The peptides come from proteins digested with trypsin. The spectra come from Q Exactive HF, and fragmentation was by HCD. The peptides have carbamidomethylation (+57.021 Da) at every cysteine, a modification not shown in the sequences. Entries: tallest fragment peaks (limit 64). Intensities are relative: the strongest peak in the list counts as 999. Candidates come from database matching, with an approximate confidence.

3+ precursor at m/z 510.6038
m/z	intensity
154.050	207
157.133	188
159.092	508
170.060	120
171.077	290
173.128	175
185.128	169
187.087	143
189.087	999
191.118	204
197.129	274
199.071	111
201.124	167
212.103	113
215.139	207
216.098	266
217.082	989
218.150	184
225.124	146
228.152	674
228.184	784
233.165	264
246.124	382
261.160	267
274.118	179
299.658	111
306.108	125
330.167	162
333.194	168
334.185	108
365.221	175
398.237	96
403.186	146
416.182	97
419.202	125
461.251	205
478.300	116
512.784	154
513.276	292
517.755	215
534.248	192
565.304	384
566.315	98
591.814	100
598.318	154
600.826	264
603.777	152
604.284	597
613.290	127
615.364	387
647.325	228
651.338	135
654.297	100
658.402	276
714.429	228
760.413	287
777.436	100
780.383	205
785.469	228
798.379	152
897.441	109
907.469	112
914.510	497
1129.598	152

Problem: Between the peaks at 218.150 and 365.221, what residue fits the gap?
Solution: Gap: 147.071 | Match: phenylalanine (F) | Residue mass: 147.068

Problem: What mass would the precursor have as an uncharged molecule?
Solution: Multiplying (m/z − 1.00728) by 3 gives a neutral mass of 1528.790 Da.

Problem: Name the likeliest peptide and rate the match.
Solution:
1) SELASQEAVHLFAK (prob. 99%)

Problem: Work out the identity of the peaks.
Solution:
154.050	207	n/a
157.133	188	n/a
159.092	508	n/a
170.060	120	n/a
171.077	290	n/a
173.128	175	n/a
185.128	169	n/a
187.087	143	n/a
189.087	999	a2
191.118	204	n/a
197.129	274	n/a
199.071	111	b2-H2O
201.124	167	y2-NH3
212.103	113	n/a
215.139	207	n/a
216.098	266	n/a
217.082	989	b2
218.150	184	y2
225.124	146	n/a
228.152	674	n/a
228.184	784	n/a
233.165	264	n/a
246.124	382	n/a
261.160	267	n/a
274.118	179	n/a
299.658	111	n/a
306.108	125	n/a
330.167	162	b3
333.194	168	n/a
334.185	108	n/a
365.221	175	y3
398.237	96	n/a
403.186	146	n/a
416.182	97	internal ASQE
419.202	125	n/a
461.251	205	n/a
478.300	116	y4
512.784	154	y9-H2O++
513.276	292	y9-NH3++
517.755	215	b10-H2O++
534.248	192	n/a
565.304	384	y10++
566.315	98	n/a
591.814	100	y11-H2O++
598.318	154	n/a
600.826	264	y11++
603.777	152	n/a
604.284	597	n/a
613.290	127	n/a
615.364	387	y5
647.325	228	n/a
651.338	135	n/a
654.297	100	n/a
658.402	276	n/a
714.429	228	y6
760.413	287	n/a
777.436	100	n/a
780.383	205	n/a
785.469	228	y7
798.379	152	n/a
897.441	109	b9-H2O
907.469	112	n/a
914.510	497	y8
1129.598	152	y10

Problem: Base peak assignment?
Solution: Peak at m/z 189.087, assigned a2: the first 2 residues (SE), charge 1+, minus CO.

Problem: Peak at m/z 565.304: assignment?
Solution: m/z 565.304 = y10++; the last 10 residues (SQEAVHLFAK), charge 2+.